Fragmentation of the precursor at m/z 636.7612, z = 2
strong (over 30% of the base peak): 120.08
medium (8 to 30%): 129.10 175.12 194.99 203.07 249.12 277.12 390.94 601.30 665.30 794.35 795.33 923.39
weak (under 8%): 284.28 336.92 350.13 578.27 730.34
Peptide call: SDFEESGAM[+15.9949]QR
Conf.: 99%
Other candidates: -
Explained intensity: 83%; Cleavages seen: 6 of 10; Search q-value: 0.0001; Neutral mass: 1271.508 Da; Order not shown by the fragments: S1-D2, G7-Q10
Fragment annotation:
y1	175.12
y5	578.27
y6	665.30
y7	794.35
y8	923.39
b2	203.07
b3	350.13
y6-64	601.30
y7-64	730.34
int. FE-28	249.12
int. FE	277.12
F immonium	120.08

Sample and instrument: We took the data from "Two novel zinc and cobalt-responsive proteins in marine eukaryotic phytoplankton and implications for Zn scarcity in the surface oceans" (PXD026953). Sample details: organism: Thalassiosira pseudonana; strain: CCMP1335; material: whole cells; treatment: zinc added (no cobalt); time: log phase; medium: EDTA-buffered trace metal seawater medium. Digest: trypsin. The mass spectrometer was Q Exactive.